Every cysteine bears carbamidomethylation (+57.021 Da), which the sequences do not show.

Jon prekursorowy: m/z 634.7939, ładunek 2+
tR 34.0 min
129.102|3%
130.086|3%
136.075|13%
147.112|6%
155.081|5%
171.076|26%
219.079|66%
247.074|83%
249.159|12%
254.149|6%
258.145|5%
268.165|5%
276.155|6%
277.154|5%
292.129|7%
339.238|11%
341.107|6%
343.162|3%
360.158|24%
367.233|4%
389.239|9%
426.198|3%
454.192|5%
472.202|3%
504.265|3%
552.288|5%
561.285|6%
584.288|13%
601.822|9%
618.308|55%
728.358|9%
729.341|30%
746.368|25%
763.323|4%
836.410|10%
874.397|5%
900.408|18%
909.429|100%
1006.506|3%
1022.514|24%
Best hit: DMIYQGGDLEK (almost certain, 99%)
Elemental formula: C54H85N13O20S; Matched intensity: 78%; Backbone bonds with an ion: 9 of 10; Neutral mass: 1267.573 Da
Annotation: 909.43 -> y8; 247.07 -> b2; 219.08 -> a2; 618.31 -> y6; 729.34 -> y7-NH3; 746.37 -> y7; 1022.51 -> y9; 360.16 -> b3; 136.08 -> imm Y; 249.16 -> internal-IY-CO; 728.36 -> y7-H2O; 389.24 -> y3; 292.13 -> internal-YQ; 147.11 -> y1; 561.29 -> y5; 276.16 -> y2; 277.15 -> internal-IY; 258.15 -> y2-H2O; 130.09 -> y1-NH3; 504.27 -> y4; 129.10 -> y1-H2O; 343.16 -> internal-GGDL

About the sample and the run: The biological source of the sample is Homo sapiens. The fragmentation method was HCD.